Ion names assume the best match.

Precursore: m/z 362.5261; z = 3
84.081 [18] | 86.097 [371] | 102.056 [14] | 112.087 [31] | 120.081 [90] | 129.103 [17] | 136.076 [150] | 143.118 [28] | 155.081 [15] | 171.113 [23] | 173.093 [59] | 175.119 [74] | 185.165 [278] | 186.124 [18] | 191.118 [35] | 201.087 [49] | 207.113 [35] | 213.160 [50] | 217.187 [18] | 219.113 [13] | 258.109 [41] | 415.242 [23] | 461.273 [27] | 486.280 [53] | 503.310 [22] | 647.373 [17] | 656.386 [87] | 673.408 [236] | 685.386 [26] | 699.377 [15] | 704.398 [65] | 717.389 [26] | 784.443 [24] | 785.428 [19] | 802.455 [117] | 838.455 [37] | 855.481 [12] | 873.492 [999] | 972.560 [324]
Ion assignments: 84.08 immonium K-NH3, 102.06 immonium E, 120.08 immonium F, 129.10 y1-H2O, 136.08 immonium Y, 207.11 a2, 461.27 y4, 647.37 y6, 704.40 y7
ID: YAFGSVGKEK
Chance of being right: 0.90
Lower-ranked matches: none
Theoretical neutral mass: 1084.5553 Da
Matched intensity: 12%
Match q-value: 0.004
Source protein: Peptidyl-prolyl cis-trans isomerase FKBP4 (FKBP4, Q02790)
Residues: 225-234
Species: Homo sapiens
Observed mass: 1084.556 Da
Residues the ladder does not order: Y1-F3, S5-V6, G7-K10
Probable second peptide in the scan: LVAEGLATRR [z=3] - 175.12 y1, 213.16 b2, 673.41 y6, 802.46 y7, 873.49 y8, 972.56 y9

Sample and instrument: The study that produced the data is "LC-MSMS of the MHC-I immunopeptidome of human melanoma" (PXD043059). Origin (species): Homo sapiens. Recorded for this sample: extract: MHC class I immunoprecipitated peptides. Data were acquired on peptides that had not been treated with a protease. Run on orbitrap.